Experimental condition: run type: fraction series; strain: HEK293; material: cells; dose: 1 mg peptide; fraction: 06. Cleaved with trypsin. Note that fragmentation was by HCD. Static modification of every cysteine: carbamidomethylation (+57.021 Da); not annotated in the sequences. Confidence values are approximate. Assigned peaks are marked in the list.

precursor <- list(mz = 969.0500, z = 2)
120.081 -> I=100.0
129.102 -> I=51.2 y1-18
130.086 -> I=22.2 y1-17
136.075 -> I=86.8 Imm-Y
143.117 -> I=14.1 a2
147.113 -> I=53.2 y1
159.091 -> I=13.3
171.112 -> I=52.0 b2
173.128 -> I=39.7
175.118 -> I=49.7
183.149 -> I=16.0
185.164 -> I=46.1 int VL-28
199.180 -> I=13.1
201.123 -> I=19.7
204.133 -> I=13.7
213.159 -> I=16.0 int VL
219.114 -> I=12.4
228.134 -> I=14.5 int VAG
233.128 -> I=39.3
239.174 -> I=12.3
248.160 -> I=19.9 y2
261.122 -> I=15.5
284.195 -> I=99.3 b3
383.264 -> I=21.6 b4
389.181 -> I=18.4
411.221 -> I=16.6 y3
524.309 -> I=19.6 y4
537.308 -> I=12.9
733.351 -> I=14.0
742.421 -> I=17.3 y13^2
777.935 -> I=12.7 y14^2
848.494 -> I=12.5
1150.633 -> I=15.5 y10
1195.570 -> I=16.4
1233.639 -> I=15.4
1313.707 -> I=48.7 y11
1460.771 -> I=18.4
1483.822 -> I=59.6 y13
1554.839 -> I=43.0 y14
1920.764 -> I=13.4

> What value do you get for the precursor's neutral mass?
That works out to 1936.085 Da: (m/z − 1.00728) × 2.

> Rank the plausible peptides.
1. AVLVAGLYDNVGKIIYTK, high, 90%

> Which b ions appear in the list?
b2, b3 and b4.

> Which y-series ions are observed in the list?
y1, y2, y3, y4, y10, y11, y13 and y14.

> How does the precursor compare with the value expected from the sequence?
The computed m/z is 969.0590; the error is therefore -9.2 ppm.